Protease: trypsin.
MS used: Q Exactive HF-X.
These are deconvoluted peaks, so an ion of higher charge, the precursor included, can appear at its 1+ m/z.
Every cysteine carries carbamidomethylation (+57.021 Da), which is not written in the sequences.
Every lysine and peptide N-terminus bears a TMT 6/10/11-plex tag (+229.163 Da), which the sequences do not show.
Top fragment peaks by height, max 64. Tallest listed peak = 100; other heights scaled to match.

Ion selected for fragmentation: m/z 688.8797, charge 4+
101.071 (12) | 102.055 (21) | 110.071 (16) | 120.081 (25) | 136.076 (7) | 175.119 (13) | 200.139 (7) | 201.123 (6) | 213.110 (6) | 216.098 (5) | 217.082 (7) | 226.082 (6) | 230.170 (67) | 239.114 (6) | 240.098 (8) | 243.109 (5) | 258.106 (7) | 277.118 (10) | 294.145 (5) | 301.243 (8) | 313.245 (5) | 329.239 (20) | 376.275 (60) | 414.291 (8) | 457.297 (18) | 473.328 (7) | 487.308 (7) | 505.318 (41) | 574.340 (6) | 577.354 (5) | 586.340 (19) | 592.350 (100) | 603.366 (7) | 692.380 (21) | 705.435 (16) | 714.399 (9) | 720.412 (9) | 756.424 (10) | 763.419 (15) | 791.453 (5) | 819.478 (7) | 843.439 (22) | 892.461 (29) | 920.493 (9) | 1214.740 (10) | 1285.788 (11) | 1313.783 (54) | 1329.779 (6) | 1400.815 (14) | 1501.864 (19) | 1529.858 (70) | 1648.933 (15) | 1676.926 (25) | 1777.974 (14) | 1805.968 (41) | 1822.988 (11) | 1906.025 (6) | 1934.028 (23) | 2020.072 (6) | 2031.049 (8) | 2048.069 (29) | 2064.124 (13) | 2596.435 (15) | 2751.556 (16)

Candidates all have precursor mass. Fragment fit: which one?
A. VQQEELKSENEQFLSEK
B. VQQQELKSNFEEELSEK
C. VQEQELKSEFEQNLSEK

C fits best. b and y ions matched to peaks: 12 for A, 7 for B and 17 for C.

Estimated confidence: 99%
Interpreted peaks: Q immonium = 101.071, E immonium = 102.055, F immonium = 120.081, internal LS = 201.123, internal SE = 217.082, cleaved tag = 230.170, internal QE-H2O = 240.098, internal QN = 243.109, internal QE = 258.106, internal EF = 277.118, a1 = 301.243, b1 = 329.239, y1 = 376.275, b2 = 457.297, y2-H2O = 487.308, y2 = 505.318, y3-H2O = 574.340, b3 = 586.340, y3 = 592.350, y4 = 705.435, b4 = 714.399, b9-H2O++ = 756.424, y5 = 819.478, b5 = 843.439, a7 = 1285.788, b7 = 1313.783, b8 = 1400.815, a9 = 1501.864, b9 = 1529.858, a10 = 1648.933, b10 = 1676.926, a11 = 1777.974, b11 = 1805.968, a12 = 1906.025, b12 = 1934.028, a13 = 2020.072, b13-NH3 = 2031.049, b13 = 2048.069